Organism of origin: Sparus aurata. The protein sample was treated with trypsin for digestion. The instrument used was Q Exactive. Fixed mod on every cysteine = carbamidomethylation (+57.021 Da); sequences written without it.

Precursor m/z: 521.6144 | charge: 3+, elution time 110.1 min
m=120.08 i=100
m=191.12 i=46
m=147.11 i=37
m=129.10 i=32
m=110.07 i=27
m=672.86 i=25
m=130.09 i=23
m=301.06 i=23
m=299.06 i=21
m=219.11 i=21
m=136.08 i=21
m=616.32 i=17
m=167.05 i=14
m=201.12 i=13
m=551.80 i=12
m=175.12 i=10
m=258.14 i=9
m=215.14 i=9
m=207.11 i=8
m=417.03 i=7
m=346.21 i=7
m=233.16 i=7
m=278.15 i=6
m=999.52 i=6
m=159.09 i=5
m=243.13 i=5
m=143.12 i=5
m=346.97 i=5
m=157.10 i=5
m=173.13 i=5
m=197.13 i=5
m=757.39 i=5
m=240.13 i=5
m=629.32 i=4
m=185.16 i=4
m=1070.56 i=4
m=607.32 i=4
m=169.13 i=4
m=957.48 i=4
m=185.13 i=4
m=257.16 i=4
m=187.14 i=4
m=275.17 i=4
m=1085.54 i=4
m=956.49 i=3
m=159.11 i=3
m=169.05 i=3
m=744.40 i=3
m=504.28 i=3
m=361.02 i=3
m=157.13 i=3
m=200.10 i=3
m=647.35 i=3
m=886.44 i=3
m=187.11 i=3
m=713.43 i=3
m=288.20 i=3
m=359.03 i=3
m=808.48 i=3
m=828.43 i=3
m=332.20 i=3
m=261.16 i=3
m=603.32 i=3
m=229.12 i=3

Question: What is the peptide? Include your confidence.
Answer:
* AFLEGFRLPGEAQK | confident

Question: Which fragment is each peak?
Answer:
* 120.08 = F immonium
* 129.10 = y1-18
* 130.09 = y1-17
* 147.11 = y1
* 191.12 = a2
* 200.10 = AQ internal
* 215.14 = LE-28 internal
* 219.11 = b2
* 233.16 = FL-28 internal
* 243.13 = LE internal
* 257.16 = y2-18
* 258.14 = y2-17
* 261.16 = FL internal
* 275.17 = y2
* 332.20 = b3
* 346.21 = y3
* 551.80 = y10^2
* 607.32 = y11-18^2
* 616.32 = y11^2
* 629.32 = y6
* 672.86 = y12^2